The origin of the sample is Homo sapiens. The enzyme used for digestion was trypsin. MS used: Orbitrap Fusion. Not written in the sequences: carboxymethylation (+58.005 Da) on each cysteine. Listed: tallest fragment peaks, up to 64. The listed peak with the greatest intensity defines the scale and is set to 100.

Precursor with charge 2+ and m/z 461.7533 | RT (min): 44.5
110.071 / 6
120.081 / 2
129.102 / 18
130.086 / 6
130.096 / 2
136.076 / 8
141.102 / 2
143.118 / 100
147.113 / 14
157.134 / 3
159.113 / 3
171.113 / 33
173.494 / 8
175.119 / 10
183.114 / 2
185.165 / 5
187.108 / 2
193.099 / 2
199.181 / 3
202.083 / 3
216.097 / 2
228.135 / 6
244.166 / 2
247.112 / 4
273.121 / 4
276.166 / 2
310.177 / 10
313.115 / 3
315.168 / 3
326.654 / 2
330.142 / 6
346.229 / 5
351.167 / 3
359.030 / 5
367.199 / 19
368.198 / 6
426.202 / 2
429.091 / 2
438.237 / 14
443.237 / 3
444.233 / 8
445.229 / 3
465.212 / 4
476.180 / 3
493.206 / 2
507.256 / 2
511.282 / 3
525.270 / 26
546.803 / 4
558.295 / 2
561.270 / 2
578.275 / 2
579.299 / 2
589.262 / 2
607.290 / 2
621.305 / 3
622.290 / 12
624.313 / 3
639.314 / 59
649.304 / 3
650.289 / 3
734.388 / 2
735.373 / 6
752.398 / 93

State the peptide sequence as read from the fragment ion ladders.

Precursor: m/z 461.7533; charge: 2+; neutral mass: 921.492 Da.

y series (read from the C-terminus; start 19.018, water plus a proton):
y1 147.113: +128.095 = K
y2 310.177: +163.064 = Y
y3 367.199: +57.022 = G
y4 438.237: +71.038 = A
y5 525.270: +87.033 = S
y6 639.314: +114.044 = N
y7 752.398: +113.084 = L/I
From the final y ion to the full peptide (MH+): 170.10 = a gap that fits A + V, or G + L/I (order open)

Reading, N- to C-terminus: [170.10 Da]LNSAGYK (unresolved stretches are given as masses). Read L as L or I.

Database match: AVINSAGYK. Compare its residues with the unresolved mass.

The gap of 170.10 is AV, calculated 170.106.
The whole peptide comes to 921.492 Da, against 921.492 measured.

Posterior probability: 0.99
Annotation:
y1	147.113
y2	310.177
y3	367.199
y4	438.237
y5	525.270
y6	639.314
y7	752.398
b2	171.113
y1-H2O	129.102
y1-NH3	130.086
y5-H2O	507.256
y6-H2O	621.305
y6-NH3	622.290
y7-H2O	734.388
y7-NH3	735.373
a2	143.118
internal NS	202.083
internal SAG	216.097
internal IN	228.135
internal NSA	273.121
internal INS	315.168
internal NSAG	330.142
Y immonium	136.076